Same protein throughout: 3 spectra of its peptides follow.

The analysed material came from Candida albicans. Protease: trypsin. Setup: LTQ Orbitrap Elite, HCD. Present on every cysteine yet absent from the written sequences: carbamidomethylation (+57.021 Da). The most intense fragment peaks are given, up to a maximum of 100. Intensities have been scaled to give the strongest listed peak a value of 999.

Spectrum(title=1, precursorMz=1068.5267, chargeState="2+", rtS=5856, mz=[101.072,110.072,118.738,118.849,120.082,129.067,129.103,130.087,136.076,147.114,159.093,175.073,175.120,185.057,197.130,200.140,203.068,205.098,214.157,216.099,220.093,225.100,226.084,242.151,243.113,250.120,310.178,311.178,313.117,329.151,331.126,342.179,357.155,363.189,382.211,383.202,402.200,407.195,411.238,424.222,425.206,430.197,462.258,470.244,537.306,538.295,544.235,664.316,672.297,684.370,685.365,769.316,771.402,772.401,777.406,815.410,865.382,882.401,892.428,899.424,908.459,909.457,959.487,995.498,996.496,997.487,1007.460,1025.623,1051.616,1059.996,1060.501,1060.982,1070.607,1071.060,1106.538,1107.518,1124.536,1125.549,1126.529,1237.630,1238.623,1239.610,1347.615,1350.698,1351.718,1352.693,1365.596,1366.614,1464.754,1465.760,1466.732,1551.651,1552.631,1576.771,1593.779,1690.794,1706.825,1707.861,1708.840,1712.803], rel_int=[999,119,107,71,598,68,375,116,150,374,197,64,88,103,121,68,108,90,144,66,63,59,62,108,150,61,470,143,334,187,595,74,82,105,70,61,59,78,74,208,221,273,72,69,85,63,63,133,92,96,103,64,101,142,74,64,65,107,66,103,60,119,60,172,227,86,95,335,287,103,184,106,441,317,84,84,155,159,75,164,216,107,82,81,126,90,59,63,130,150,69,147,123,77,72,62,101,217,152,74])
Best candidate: DSQVNQNLLESHSFINYK (prob. 99%)
Explained peaks: 147.114 is y1 | 310.178 is y2 | 424.222 is y3 | 537.306 is y4 | 684.370 is y5 | 771.402 is y6 | 908.459 is y7 | 995.498 is y8 | 1124.536 is y9 | 1237.630 is y10 | 1350.698 is y11 | 1464.754 is y12 | 1706.825 is y14 | 203.068 is b2 | 331.126 is b3 | 430.197 is b4 | 544.235 is b5 | 672.297 is b6 | 899.424 is b8 | 1712.803 is b15 | 129.103 is y1-H2O | 130.087 is y1-NH3 | 407.195 is y3-NH3 | 1106.538 is y9-H2O | 1107.518 is y9-NH3 | 185.057 is b2-H2O | 313.117 is b3-H2O | 769.316 is b7-NH3 | 882.401 is b8-NH3 | 1347.615 is b12-H2O | 175.073 is a2 | 402.200 is a4 | 1059.996 is p-NH3(2+) | 342.179 is int QVN | 357.155 is int NQN | 101.072 is Imm-Q | 110.072 is Imm-H | 120.082 is Imm-F | 136.076 is Imm-Y | 1060.501 is p-NH3(2+) iso1 | 1125.549 is y9 iso1 | 1238.623 is y10 iso1 | 1465.760 is y12 iso1

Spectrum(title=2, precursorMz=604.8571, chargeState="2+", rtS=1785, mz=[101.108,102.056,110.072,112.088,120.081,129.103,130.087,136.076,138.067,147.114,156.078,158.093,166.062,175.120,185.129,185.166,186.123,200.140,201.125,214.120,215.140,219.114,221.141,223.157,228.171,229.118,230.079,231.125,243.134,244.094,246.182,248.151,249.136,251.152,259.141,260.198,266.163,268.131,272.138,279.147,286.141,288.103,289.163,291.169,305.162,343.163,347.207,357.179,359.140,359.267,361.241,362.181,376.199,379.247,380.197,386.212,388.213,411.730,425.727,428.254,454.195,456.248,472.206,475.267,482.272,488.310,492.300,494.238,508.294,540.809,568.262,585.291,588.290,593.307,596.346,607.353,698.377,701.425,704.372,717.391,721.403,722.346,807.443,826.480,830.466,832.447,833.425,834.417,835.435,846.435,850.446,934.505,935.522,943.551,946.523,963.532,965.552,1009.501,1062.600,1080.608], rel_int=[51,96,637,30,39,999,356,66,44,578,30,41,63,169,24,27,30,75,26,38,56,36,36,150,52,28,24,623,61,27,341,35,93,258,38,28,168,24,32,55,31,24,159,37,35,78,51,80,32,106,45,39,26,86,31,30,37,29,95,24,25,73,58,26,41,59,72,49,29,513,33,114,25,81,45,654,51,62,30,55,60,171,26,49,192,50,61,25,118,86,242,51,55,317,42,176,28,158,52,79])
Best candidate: KHLENVEIVK (prob. 99%)
Explained peaks: 147.114 is y1 | 246.182 is y2 | 359.267 is y3 | 488.310 is y4 | 701.425 is y6 | 830.466 is y7 | 943.551 is y8 | 1080.608 is y9 | 540.809 is y9(2+) | 266.163 is b2 | 379.247 is b3 | 508.294 is b4 | 721.403 is b6 | 850.446 is b7 | 425.727 is b7(2+) | 963.532 is b8 | 482.272 is b8(2+) | 1062.600 is b9 | 129.103 is y1-H2O | 130.087 is y1-NH3 | 228.171 is y2-H2O | 248.151 is b2-H2O | 249.136 is b2-NH3 | 361.241 is b3-H2O | 704.372 is b6-NH3 | 833.425 is b7-NH3 | 101.108 is a1 | 596.346 is p-NH3(2+) | 186.123 is int NV-CO | 201.125 is int VE-CO | 214.120 is int NV | 215.140 is int LE-CO | 223.157 is int HL-CO | 229.118 is int VE | 243.134 is int LE | 244.094 is int EN | 251.152 is int HL | 343.163 is int ENV | 357.179 is int LEN | 362.181 is int HLE-H2O | 380.197 is int HLE | 456.248 is int LENV | 472.206 is int ENVE | 494.238 is int HLEN | 102.056 is Imm-E | 110.072 is Imm-H

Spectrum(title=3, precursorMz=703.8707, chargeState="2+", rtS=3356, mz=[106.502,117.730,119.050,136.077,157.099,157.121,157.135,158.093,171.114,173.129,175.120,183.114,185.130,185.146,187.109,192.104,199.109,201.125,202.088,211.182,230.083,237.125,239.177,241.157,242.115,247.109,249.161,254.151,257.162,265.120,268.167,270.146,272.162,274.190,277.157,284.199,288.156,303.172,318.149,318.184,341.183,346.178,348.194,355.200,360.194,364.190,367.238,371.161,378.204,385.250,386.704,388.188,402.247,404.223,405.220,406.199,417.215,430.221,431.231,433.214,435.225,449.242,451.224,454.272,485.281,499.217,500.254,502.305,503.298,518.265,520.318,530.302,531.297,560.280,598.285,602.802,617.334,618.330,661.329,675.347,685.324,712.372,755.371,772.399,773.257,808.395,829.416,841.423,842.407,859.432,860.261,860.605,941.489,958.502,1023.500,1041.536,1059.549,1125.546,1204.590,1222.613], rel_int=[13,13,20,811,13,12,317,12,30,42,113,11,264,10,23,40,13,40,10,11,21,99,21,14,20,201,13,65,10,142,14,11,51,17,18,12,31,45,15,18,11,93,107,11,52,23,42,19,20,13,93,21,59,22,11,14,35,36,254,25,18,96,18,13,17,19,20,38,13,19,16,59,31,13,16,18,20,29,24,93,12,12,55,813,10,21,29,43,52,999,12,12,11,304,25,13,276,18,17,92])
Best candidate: ALYTVSPGSEQVR (prob. 99%)
Explained peaks: 175.120 is y1 | 274.190 is y2 | 402.247 is y3 | 531.297 is y4 | 618.330 is y5 | 675.347 is y6 | 772.399 is y7 | 386.704 is y7(2+) | 859.432 is y8 | 430.221 is y8(2+) | 958.502 is y9 | 1059.549 is y10 | 1222.613 is y11 | 185.130 is b2 | 348.194 is b3 | 449.242 is b4 | 158.093 is y1-NH3 | 257.162 is y2-NH3 | 755.371 is y7-NH3 | 841.423 is y8-H2O | 842.407 is y8-NH3 | 1041.536 is y10-H2O | 602.802 is y11-H2O(2+) | 431.231 is b4-H2O | 530.302 is b5-H2O | 617.334 is b6-H2O | 157.135 is a2 | 173.129 is int TV-CO | 183.114 is int TV-H2O | 187.109 is int VS | 201.125 is int TV | 237.125 is int YT-CO | 242.115 is int SPG | 247.109 is int YT-H2O | 249.161 is int LY-CO | 265.120 is int YT | 270.146 is int TVS-H2O | 277.157 is int LY | 288.156 is int TVS | 341.183 is int VSPG | 346.178 is int YTV-H2O | 360.194 is int LYT-H2O | 364.190 is int YTV | 371.161 is int PGSE | 378.204 is int LYT | 451.224 is int YTVS | 499.217 is int PGSEQ | 598.285 is int PGSEQV | 136.077 is Imm-Y

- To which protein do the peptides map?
  Aconitate hydratase, mitochondrial (ACO1, P82611).

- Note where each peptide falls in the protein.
  DSQVNQNLLESHSFINYK (26-43), KHLENVEIVK (44-53), ALYTVSPGSEQVR (410-422).

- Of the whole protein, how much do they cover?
  Covered residues: 41/777 (5%).